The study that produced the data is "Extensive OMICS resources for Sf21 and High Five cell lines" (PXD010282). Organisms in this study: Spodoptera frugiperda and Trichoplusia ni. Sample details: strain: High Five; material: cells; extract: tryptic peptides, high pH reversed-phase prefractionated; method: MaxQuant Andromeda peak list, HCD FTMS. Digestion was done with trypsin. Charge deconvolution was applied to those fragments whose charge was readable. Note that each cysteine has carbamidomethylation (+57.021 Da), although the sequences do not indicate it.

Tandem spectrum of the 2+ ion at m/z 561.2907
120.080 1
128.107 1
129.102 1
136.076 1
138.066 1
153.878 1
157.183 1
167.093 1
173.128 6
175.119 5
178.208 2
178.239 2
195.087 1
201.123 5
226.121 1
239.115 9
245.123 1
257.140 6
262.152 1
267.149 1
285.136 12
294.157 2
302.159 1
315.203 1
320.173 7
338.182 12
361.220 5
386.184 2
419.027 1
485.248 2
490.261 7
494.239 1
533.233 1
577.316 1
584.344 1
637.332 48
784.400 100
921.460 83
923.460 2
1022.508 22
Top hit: VTHFFEVSR [99%]
Mods: none
Elemental formula: C52H76N14O14
Monoisotopic mass: 1120.5665 Da
Cleavages seen: 8 of 8
Neutral mass: 1120.567 Da
Annotated peaks: [(175.119, "y1"), (262.152, "y2"), (361.220, "y3"), (490.261, "y4"), (637.332, "y5"), (784.400, "y6"), (921.460, "y7"), (1022.508, "y8"), (201.123, "b2"), (338.182, "b3"), (485.248, "b4"), (245.123, "y2-NH3"), (320.173, "b3-H2O"), (173.128, "a2"), (239.115, "int TH"), (257.140, "int HF-CO"), (285.136, "int HF"), (386.184, "int THF"), (120.080, "imm(F)")]